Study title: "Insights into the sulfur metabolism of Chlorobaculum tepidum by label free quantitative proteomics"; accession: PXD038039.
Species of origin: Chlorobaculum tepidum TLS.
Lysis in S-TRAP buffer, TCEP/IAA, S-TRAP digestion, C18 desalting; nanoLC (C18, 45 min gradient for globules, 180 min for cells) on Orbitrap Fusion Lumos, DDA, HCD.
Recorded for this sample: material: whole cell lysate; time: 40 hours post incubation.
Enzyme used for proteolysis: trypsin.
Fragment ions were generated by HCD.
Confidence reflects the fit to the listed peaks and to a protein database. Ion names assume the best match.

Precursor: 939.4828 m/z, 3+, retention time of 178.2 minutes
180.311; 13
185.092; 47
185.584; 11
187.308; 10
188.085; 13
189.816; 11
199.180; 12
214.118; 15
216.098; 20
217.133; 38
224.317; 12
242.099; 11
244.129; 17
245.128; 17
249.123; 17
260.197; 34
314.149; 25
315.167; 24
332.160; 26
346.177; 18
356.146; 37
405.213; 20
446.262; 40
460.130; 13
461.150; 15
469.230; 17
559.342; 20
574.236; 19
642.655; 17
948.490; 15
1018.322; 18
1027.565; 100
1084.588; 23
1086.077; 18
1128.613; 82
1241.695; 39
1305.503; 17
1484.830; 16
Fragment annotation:
260.197  y2 +IK
446.262  y4 +GE
559.342  y5 +L
1027.565  y9
1128.613  y10 +T
1241.695  y11 +L
1484.830  y13 +DK
1086.077  y19++
185.092  b2 +SP
332.160  b3 +F
314.149  b3-H2O
214.118  NV internal
216.098  TN internal
217.133  PF-CO internal
244.129  DK internal
245.128  PF internal
249.123  FT internal
315.167  TNV internal
346.177  PFT internal
356.146  PEE internal
461.150  SDEE internal
469.230  PEEL internal
Call: SPFTNVLSDEEIDKLTPEELLGEIK
Certainty: probable, 90%
Mods: none; Calculated monoisotopic mass: 2815.4379 Da; Precursor error: -4.0 ppm; Explained intensity: 74%; Cleavages seen: 10 of 24; Protein: Peptidase, M16 family (CT1548, Q8KC77); Taxon: Chlorobaculum tepidum; Order taken from the database: S1-P2, T4-V6, L7-I12, D13-K14, P17-L20, G22-E23, I24-K25